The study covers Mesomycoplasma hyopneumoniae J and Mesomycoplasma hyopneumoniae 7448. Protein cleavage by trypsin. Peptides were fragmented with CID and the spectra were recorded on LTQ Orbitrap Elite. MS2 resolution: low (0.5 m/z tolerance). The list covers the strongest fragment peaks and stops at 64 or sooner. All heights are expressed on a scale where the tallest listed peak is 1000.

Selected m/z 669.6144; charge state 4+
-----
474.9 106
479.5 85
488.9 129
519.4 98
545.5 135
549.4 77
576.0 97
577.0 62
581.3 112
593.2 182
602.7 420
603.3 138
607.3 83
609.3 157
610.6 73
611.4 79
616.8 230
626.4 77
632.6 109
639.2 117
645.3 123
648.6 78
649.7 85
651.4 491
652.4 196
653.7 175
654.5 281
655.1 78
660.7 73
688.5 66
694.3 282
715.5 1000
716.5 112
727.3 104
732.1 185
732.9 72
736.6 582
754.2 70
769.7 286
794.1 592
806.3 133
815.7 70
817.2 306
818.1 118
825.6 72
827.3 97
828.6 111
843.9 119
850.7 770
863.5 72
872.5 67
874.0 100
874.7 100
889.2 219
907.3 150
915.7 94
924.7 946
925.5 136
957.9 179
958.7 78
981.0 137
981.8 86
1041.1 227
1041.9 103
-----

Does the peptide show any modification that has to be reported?
Yes. To report: oxidation on M15.

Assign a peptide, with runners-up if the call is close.
PKYEIMTILDPKAEM[+15.9949]AIIDNLLK
Confidence: 99%

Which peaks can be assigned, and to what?
b8^2 = 488.9, b9^2 = 545.5, b10^2 or y5 = 602.7, b11^2 = 651.4, y6 or b12^2 = 715.5, y13^2 = 736.6, y14^2 = 794.1, b14^2 = 815.7, y7 = 828.6, y15^2 = 850.7, b7 = 863.5, b15^2 = 889.2, y16^2 = 907.3, b16^2 = 924.7, y17^2 = 957.9, b17^2 = 981.0

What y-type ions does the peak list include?
y7, y13, y14, y15, y16 and y17.